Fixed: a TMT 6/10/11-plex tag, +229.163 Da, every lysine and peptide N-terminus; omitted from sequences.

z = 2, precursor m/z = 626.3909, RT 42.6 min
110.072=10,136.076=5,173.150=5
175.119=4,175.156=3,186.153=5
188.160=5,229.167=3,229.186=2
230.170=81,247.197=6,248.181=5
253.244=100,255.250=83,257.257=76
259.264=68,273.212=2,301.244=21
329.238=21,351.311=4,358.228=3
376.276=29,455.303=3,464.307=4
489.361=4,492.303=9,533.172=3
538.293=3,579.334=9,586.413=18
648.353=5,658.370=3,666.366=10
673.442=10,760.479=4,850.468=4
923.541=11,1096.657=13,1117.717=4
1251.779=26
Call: VYSSPIK (firm, 99%)
Formula: C53[13C]8H100N10[15N]2O15; Calculated mass: 1250.7640 Da; Precursor error: +2.6 ppm; Share of listed intensity explained: 39%; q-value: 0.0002; Protein: protein disulfide-isomerase (KIW84_058213, A0A9D4X5R9); Residues: 288-294; Observed mass: 1250.767 Da
Fragment matches: 136.076 (imm Y); 230.170 (whole tag); 301.244 (a1); 329.238 (b1); 376.276 (y1); 464.307 (a2); 489.361 (y2); 492.303 (b2); 579.334 (b3); 586.413 (y3); 648.353 (b4-H2O); 666.366 (b4); 673.442 (y4); 760.479 (y5); 923.541 (y6); 1251.779 (p)

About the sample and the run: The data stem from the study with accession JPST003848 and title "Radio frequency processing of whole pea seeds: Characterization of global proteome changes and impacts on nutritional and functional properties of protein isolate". The sample under study is from Lathyrus oleraceus subsp. oleraceus. Conditions of this sample: material: seed protein isolate. The digesting enzyme was trypsin. What were the spectra measured on? Q Exactive.